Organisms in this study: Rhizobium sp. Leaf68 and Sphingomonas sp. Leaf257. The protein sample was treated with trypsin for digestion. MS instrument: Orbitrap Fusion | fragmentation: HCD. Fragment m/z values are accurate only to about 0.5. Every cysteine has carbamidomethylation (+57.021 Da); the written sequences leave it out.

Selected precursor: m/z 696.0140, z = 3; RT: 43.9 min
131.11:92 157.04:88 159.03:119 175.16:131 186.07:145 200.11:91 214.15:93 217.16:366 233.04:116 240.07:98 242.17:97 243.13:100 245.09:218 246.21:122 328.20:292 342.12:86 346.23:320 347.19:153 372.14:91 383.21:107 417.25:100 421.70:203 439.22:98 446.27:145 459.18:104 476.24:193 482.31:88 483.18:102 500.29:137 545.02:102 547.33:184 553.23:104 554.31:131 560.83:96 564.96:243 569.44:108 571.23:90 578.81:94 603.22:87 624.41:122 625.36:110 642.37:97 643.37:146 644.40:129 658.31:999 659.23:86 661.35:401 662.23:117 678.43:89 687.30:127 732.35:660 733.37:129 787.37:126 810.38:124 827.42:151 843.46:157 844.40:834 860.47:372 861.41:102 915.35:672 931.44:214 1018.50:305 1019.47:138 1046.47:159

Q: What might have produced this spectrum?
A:
1. ASVNQAAANLQSAQANAEATR, very high, 99%

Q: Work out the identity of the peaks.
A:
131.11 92 a2+
157.04 88 ?
159.03 119 b2+
175.16 131 y1+
186.07 145 ?
200.11 91 ?
214.15 93 ?
217.16 366 ?
233.04 116 ?
240.07 98 ?
242.17 97 ?
243.13 100 ?
245.09 218 ?
246.21 122 ?
328.20 292 ?
342.12 86 ?
346.23 320 ?
347.19 153 y3+
372.14 91 b4+
383.21 107 ?
417.25 100 ?
421.70 203 ?
439.22 98 ?
446.27 145 ?
459.18 104 ?
476.24 193 y4+
482.31 88 ?
483.18 102 b5-NH3+
500.29 137 b5+
545.02 102 ?
547.33 184 y5+
553.23 104 ?
554.31 131 b6-NH3+
560.83 96 ?
564.96 243 ?
569.44 108 b12-H2O++
571.23 90 b6+
578.81 94 ?
603.22 87 ?
624.41 122 ?
625.36 110 ?
642.37 97 b7+
643.37 146 y6-H2O+
644.40 129 ?
658.31 999 ?
659.23 86 ?
661.35 401 y6+
662.23 117 y6+ iso1
678.43 89 ?
687.30 127 y13++
732.35 660 y7+
733.37 129 y7+ iso1
787.37 126 ?
810.38 124 b9-NH3+
827.42 151 b9+
843.46 157 ?
844.40 834 ?
860.47 372 y8+
861.41 102 y8+ iso1
915.35 672 y18++
931.44 214 y9+
1018.50 305 y10+
1019.47 138 y10+ iso1
1046.47 159 ?

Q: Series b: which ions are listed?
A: b2, b4, b5, b6, b7 and b9.

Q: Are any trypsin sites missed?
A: Missed cleavages: none.

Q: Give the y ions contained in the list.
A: y1, y3, y4, y5, y6, y7, y8, y9, y10, y13 and y18.

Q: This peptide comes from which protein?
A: Efflux RND transporter periplasmic adaptor subunit (N4G62_15060, A0ABU5LUG2, Sphingomonas sanguinis), residues 100 to 120.